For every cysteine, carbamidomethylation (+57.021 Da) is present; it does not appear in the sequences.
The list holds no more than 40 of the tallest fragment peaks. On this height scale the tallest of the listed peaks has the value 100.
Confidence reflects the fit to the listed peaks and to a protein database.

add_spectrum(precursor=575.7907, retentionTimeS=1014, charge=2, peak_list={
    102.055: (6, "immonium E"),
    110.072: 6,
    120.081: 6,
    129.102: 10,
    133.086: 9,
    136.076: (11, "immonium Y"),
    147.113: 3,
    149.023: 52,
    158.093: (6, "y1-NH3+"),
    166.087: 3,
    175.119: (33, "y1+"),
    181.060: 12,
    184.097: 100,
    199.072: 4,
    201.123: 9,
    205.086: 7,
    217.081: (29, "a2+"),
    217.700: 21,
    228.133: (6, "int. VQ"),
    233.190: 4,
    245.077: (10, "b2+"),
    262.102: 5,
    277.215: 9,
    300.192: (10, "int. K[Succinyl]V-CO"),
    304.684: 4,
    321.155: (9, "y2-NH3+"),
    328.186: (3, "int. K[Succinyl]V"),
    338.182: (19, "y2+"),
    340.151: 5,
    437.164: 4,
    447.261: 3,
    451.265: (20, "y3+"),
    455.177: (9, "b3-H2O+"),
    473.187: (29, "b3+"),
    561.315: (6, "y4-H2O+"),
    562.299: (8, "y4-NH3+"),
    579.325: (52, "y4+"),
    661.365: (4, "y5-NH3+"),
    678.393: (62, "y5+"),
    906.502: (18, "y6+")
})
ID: DEK[Succinyl]VQLYR (0.99)
Formula: C50H79N13O18; Error: +0.2 ppm; Intensity explained: 56%; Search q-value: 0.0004; Protein: Cytochrome c oxidase subunit 4 isoform 1, mitochondrial (Cox4i1, P19783); Species: Mus musculus; Neutral mass: 1149.567 Da

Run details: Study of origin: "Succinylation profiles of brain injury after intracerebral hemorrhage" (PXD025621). Taxon: Mus musculus. Recorded for this sample: strain: C57BL/6; material: brain tissue; treatment: sham (saline injection); time: 3 days after surgery; extract: succinyllysine-enriched peptides. Enzyme used for proteolysis: trypsin. Instrument and fragmentation method: Q Exactive HF, HCD.